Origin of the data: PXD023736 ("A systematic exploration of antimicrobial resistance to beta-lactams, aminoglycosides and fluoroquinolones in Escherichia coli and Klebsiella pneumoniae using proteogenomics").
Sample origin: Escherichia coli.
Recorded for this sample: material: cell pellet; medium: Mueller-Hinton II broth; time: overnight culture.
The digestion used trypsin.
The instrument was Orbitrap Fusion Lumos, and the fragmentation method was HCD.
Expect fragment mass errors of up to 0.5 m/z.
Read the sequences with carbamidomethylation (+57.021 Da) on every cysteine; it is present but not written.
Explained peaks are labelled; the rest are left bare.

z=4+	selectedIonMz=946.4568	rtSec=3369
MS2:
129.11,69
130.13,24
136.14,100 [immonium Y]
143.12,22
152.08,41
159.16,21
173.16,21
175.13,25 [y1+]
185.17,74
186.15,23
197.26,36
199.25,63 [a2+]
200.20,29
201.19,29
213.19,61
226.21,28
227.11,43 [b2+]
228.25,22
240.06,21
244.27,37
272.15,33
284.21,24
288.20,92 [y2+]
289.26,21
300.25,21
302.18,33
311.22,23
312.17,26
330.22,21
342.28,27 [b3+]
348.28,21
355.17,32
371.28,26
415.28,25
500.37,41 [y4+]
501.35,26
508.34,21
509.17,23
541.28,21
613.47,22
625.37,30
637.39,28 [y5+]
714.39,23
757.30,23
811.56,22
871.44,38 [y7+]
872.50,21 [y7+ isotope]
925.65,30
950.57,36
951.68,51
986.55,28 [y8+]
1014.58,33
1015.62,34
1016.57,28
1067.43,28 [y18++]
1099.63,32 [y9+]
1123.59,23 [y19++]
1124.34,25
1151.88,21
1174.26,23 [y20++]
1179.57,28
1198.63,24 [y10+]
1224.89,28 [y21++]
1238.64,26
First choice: LLDDAYGIESGTVTTIHSAMHDQQVIDAYHPDLR picked at isotope +1 [0.50]; LLDDAYGIESGTVTTIHSAMHDQQ[Deamidated]VIDAYHPDLR [0.15]; LLDDAYGIESGTVTTIHSAMHDQ[Deamidated]QVIDAYHPDLR [0.15]
Protein match: D-erythrose-4-phosphate dehydrogenase (epd, P0A9B8); Organism: Escherichia coli; Precursor neutral mass: 3781.798 Da (M+1 peak)